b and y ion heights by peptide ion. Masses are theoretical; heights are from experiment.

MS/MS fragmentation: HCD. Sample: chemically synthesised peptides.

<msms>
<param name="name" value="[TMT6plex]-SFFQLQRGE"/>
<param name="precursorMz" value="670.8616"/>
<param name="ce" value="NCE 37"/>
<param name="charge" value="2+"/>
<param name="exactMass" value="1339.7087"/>
<peaks>
<ion mz="1024.521" intensity="263" label="y8"/>
<ion mz="980.540" intensity="211" label="b6"/>
<ion mz="877.453" intensity="263" label="y7"/>
<ion mz="852.482" intensity="368" label="b5"/>
<ion mz="739.398" intensity="1000" label="b4"/>
<ion mz="730.384" intensity="211" label="y6"/>
<ion mz="611.339" intensity="631" label="b3"/>
<ion mz="602.326" intensity="158" label="y5"/>
<ion mz="597.335" intensity="158" label="b8(2+)"/>
<ion mz="568.824" intensity="368" label="b7(2+)"/>
<ion mz="489.242" intensity="105" label="y4"/>
<ion mz="464.271" intensity="526" label="b2"/>
<ion mz="361.183" intensity="105" label="y3"/>
<ion mz="317.202" intensity="421" label="b1"/>
<ion mz="205.082" intensity="105" label="y2"/>
<ion mz="148.060" intensity="105" label="y1"/>
</peaks>
</msms>

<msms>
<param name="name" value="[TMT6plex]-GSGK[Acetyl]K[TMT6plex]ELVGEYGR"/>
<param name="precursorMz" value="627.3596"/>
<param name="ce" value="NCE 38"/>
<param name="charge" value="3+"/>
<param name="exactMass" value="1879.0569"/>
<peaks>
<ion mz="922.463" intensity="140" label="y8"/>
<ion mz="853.480" intensity="440" label="b12(2+)"/>
<ion mz="824.969" intensity="120" label="b11(2+)"/>
<ion mz="797.444" intensity="100" label="y12(2+)"/>
<ion mz="793.420" intensity="250" label="y7"/>
<ion mz="753.927" intensity="110" label="y11(2+)"/>
<ion mz="743.438" intensity="1000" label="b10(2+)"/>
<ion mz="725.417" intensity="40" label="y10(2+)"/>
<ion mz="680.336" intensity="230" label="y6"/>
<ion mz="678.916" intensity="430" label="b9(2+)"/>
<ion mz="650.405" intensity="560" label="b8(2+)"/>
<ion mz="640.364" intensity="100" label="y9(2+)"/>
<ion mz="600.871" intensity="840" label="b7(2+)"/>
<ion mz="581.268" intensity="350" label="y5"/>
<ion mz="544.329" intensity="840" label="b6(2+)"/>
<ion mz="524.246" intensity="30" label="y4"/>
<ion mz="479.808" intensity="220" label="b5(2+)"/>
<ion mz="431.245" intensity="60" label="b3"/>
<ion mz="397.214" intensity="20" label="y7(2+)"/>
<ion mz="395.204" intensity="810" label="y3"/>
<ion mz="374.224" intensity="90" label="b2"/>
<ion mz="301.179" intensity="30" label="b4(2+)"/>
<ion mz="287.192" intensity="130" label="b1"/>
<ion mz="232.140" intensity="90" label="y2"/>
<ion mz="175.119" intensity="460" label="y1"/>
</peaks>
</msms>

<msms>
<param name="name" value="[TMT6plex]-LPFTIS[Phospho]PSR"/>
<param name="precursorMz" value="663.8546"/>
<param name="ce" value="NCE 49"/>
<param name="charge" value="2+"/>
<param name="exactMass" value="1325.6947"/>
<peaks>
<ion mz="688.423" intensity="120" label="b4"/>
<ion mz="587.375" intensity="210" label="b3"/>
<ion mz="440.307" intensity="80" label="b2"/>
<ion mz="359.204" intensity="400" label="y3"/>
<ion mz="343.254" intensity="1000" label="b1"/>
<ion mz="262.151" intensity="60" label="y2"/>
<ion mz="175.119" intensity="570" label="y1"/>
</peaks>
</msms>

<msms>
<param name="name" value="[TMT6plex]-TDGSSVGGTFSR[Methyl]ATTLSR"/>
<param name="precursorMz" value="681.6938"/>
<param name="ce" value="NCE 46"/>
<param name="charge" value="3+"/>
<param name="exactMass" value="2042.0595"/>
<peaks>
<ion mz="1395.707" intensity="20" label="b12"/>
<ion mz="991.489" intensity="60" label="b9"/>
<ion mz="890.442" intensity="100" label="b8"/>
<ion mz="856.932" intensity="30" label="y17(2+)"/>
<ion mz="834.923" intensity="20" label="b15(2+)"/>
<ion mz="833.420" intensity="120" label="b7"/>
<ion mz="799.418" intensity="280" label="y16(2+)"/>
<ion mz="784.399" intensity="90" label="b14(2+)"/>
<ion mz="776.399" intensity="110" label="b6"/>
<ion mz="727.392" intensity="80" label="y14(2+)"/>
<ion mz="698.357" intensity="30" label="b12(2+)"/>
<ion mz="677.330" intensity="560" label="b5"/>
<ion mz="648.367" intensity="250" label="y6"/>
<ion mz="634.341" intensity="90" label="y12(2+)"/>
<ion mz="590.298" intensity="330" label="b4"/>
<ion mz="577.330" intensity="130" label="y5"/>
<ion mz="577.320" intensity="20" label="y10(2+)"/>
<ion mz="526.796" intensity="70" label="y9(2+)"/>
<ion mz="503.266" intensity="170" label="b3"/>
<ion mz="476.283" intensity="120" label="y4"/>
<ion mz="453.262" intensity="30" label="y8(2+)"/>
<ion mz="446.245" intensity="430" label="b2"/>
<ion mz="409.746" intensity="20" label="y7(2+)"/>
<ion mz="375.235" intensity="70" label="y3"/>
<ion mz="331.218" intensity="170" label="b1"/>
<ion mz="262.151" intensity="100" label="y2"/>
<ion mz="175.119" intensity="1000" label="y1"/>
</peaks>
</msms>

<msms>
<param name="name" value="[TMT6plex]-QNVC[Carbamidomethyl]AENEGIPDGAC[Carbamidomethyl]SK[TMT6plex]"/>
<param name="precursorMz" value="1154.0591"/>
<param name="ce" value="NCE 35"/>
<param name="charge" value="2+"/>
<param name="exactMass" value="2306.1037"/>
<peaks>
<ion mz="1949.889" intensity="10" label="y16"/>
<ion mz="1736.778" intensity="30" label="y14"/>
<ion mz="1576.747" intensity="30" label="y13"/>
<ion mz="1556.721" intensity="80" label="b12"/>
<ion mz="1505.710" intensity="30" label="y12"/>
<ion mz="1376.668" intensity="60" label="y11"/>
<ion mz="1344.641" intensity="240" label="b10"/>
<ion mz="1262.625" intensity="50" label="y10"/>
<ion mz="1231.557" intensity="320" label="b9"/>
<ion mz="1174.536" intensity="160" label="b8"/>
<ion mz="1133.582" intensity="140" label="y9"/>
<ion mz="1076.561" intensity="50" label="y8"/>
<ion mz="1045.493" intensity="130" label="b7"/>
<ion mz="963.477" intensity="1000" label="y7"/>
<ion mz="931.451" intensity="190" label="b6"/>
<ion mz="866.424" intensity="40" label="y6"/>
<ion mz="802.408" intensity="130" label="b5"/>
<ion mz="751.397" intensity="610" label="y5"/>
<ion mz="731.371" intensity="200" label="b4"/>
<ion mz="694.376" intensity="50" label="y4"/>
<ion mz="623.338" intensity="160" label="y3"/>
<ion mz="571.340" intensity="230" label="b3"/>
<ion mz="472.272" intensity="280" label="b2"/>
<ion mz="463.308" intensity="130" label="y2"/>
<ion mz="376.276" intensity="120" label="y1"/>
<ion mz="358.229" intensity="200" label="b1"/>
</peaks>
</msms>

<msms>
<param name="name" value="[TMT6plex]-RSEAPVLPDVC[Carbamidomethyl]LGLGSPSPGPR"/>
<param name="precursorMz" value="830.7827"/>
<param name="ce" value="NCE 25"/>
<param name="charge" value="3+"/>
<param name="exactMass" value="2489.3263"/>
<peaks>
<ion mz="1508.753" intensity="333" label="y15"/>
<ion mz="1296.673" intensity="267" label="y13"/>
<ion mz="1293.736" intensity="67" label="b10"/>
<ion mz="1197.604" intensity="333" label="y12"/>
<ion mz="1194.668" intensity="67" label="b9"/>
<ion mz="1037.574" intensity="333" label="y11"/>
<ion mz="1033.051" intensity="133" label="b18(2+)"/>
<ion mz="982.588" intensity="667" label="b7"/>
<ion mz="941.009" intensity="467" label="b16(2+)"/>
<ion mz="924.490" intensity="1000" label="y10"/>
<ion mz="897.493" intensity="400" label="b15(2+)"/>
<ion mz="869.504" intensity="733" label="b6"/>
<ion mz="868.982" intensity="867" label="b14(2+)"/>
<ion mz="867.468" intensity="267" label="y9"/>
<ion mz="812.440" intensity="733" label="b13(2+)"/>
<ion mz="811.422" intensity="133" label="y16(2+)"/>
<ion mz="783.929" intensity="867" label="b12(2+)"/>
<ion mz="754.880" intensity="667" label="y15(2+)"/>
<ion mz="754.384" intensity="933" label="y8"/>
<ion mz="727.387" intensity="733" label="b11(2+)"/>
<ion mz="697.363" intensity="267" label="y7"/>
<ion mz="647.372" intensity="467" label="b10(2+)"/>
<ion mz="610.331" intensity="467" label="y6"/>
<ion mz="597.838" intensity="867" label="b9(2+)"/>
<ion mz="491.798" intensity="867" label="b7(2+)"/>
<ion mz="435.256" intensity="133" label="b6(2+)"/>
<ion mz="426.246" intensity="133" label="y4"/>
</peaks>
</msms>

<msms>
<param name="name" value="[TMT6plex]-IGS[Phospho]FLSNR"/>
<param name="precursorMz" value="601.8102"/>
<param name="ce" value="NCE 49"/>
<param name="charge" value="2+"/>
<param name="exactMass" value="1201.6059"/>
<peaks>
<ion mz="636.346" intensity="100" label="y5"/>
<ion mz="489.278" intensity="110" label="y4"/>
<ion mz="400.276" intensity="290" label="b2"/>
<ion mz="376.194" intensity="210" label="y3"/>
<ion mz="343.254" intensity="470" label="b1"/>
<ion mz="289.162" intensity="150" label="y2"/>
<ion mz="175.119" intensity="1000" label="y1"/>
</peaks>
</msms>

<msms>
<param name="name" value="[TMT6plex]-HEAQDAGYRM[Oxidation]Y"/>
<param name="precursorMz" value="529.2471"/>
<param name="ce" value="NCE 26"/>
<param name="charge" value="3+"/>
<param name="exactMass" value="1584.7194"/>
<peaks>
<ion mz="1019.425" intensity="50" label="y8"/>
<ion mz="891.367" intensity="350" label="y7"/>
<ion mz="881.431" intensity="20" label="b6"/>
<ion mz="810.394" intensity="90" label="b5"/>
<ion mz="776.340" intensity="280" label="y6"/>
<ion mz="705.302" intensity="590" label="y5"/>
<ion mz="702.830" intensity="30" label="b10(2+)"/>
<ion mz="695.367" intensity="90" label="b4"/>
<ion mz="648.281" intensity="120" label="y4"/>
<ion mz="629.312" intensity="20" label="b9(2+)"/>
<ion mz="567.309" intensity="520" label="b3"/>
<ion mz="510.216" intensity="30" label="y8(2+)"/>
<ion mz="496.272" intensity="240" label="b2"/>
<ion mz="485.218" intensity="80" label="y3"/>
<ion mz="469.730" intensity="90" label="b7(2+)"/>
<ion mz="446.187" intensity="10" label="y7(2+)"/>
<ion mz="441.219" intensity="210" label="b6(2+)"/>
<ion mz="405.701" intensity="1000" label="b5(2+)"/>
<ion mz="388.673" intensity="40" label="y6(2+)"/>
<ion mz="367.229" intensity="190" label="b1"/>
<ion mz="353.155" intensity="30" label="y5(2+)"/>
<ion mz="348.187" intensity="350" label="b4(2+)"/>
<ion mz="329.117" intensity="10" label="y2"/>
<ion mz="324.644" intensity="10" label="y4(2+)"/>
<ion mz="284.158" intensity="260" label="b3(2+)"/>
<ion mz="248.639" intensity="180" label="b2(2+)"/>
<ion mz="184.118" intensity="10" label="b1(2+)"/>
<ion mz="182.081" intensity="30" label="y1"/>
</peaks>
</msms>

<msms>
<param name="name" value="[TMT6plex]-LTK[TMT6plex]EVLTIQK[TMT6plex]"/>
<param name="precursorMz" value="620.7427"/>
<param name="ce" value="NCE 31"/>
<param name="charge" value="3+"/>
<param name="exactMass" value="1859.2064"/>
<peaks>
<ion mz="1356.887" intensity="34" label="b8"/>
<ion mz="1243.803" intensity="34" label="b7"/>
<ion mz="1142.755" intensity="56" label="b6"/>
<ion mz="1059.661" intensity="56" label="y7"/>
<ion mz="1029.671" intensity="56" label="b5"/>
<ion mz="930.619" intensity="180" label="y6"/>
<ion mz="831.550" intensity="461" label="y5"/>
<ion mz="759.487" intensity="337" label="y9(2+)"/>
<ion mz="742.976" intensity="270" label="b9(2+)"/>
<ion mz="718.466" intensity="607" label="y4"/>
<ion mz="708.963" intensity="79" label="y8(2+)"/>
<ion mz="678.947" intensity="416" label="b8(2+)"/>
<ion mz="622.405" intensity="674" label="b7(2+)"/>
<ion mz="617.418" intensity="315" label="y3"/>
<ion mz="571.881" intensity="1000" label="b6(2+)"/>
<ion mz="515.339" intensity="955" label="b5(2+)"/>
<ion mz="504.334" intensity="629" label="y2"/>
<ion mz="465.805" intensity="596" label="b4(2+)"/>
<ion mz="444.302" intensity="45" label="b2"/>
<ion mz="401.284" intensity="124" label="b3(2+)"/>
<ion mz="376.276" intensity="337" label="y1"/>
<ion mz="359.737" intensity="22" label="y4(2+)"/>
<ion mz="343.254" intensity="157" label="b1"/>
<ion mz="309.213" intensity="34" label="y3(2+)"/>
<ion mz="252.671" intensity="22" label="y2(2+)"/>
</peaks>
</msms>

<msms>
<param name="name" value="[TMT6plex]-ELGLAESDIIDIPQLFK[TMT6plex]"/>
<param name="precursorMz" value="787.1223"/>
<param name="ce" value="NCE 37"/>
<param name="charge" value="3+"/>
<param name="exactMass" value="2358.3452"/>
<peaks>
<ion mz="1498.820" intensity="30" label="b12"/>
<ion mz="1385.736" intensity="320" label="b11"/>
<ion mz="1270.709" intensity="30" label="b10"/>
<ion mz="1202.735" intensity="20" label="y8"/>
<ion mz="1157.625" intensity="190" label="b9"/>
<ion mz="1089.651" intensity="80" label="y7"/>
<ion mz="1044.541" intensity="900" label="b8"/>
<ion mz="974.624" intensity="30" label="y6"/>
<ion mz="929.514" intensity="70" label="b7"/>
<ion mz="861.540" intensity="1000" label="y5"/>
<ion mz="842.482" intensity="340" label="b6"/>
<ion mz="764.487" intensity="100" label="y4"/>
<ion mz="713.440" intensity="370" label="b5"/>
<ion mz="642.402" intensity="390" label="b4"/>
<ion mz="636.428" intensity="390" label="y3"/>
<ion mz="529.318" intensity="90" label="b3"/>
<ion mz="523.344" intensity="460" label="y2"/>
<ion mz="472.297" intensity="100" label="b2"/>
<ion mz="431.273" intensity="190" label="y5(2+)"/>
<ion mz="376.276" intensity="320" label="y1"/>
<ion mz="359.213" intensity="90" label="b1"/>
<ion mz="262.176" intensity="20" label="y2(2+)"/>
</peaks>
</msms>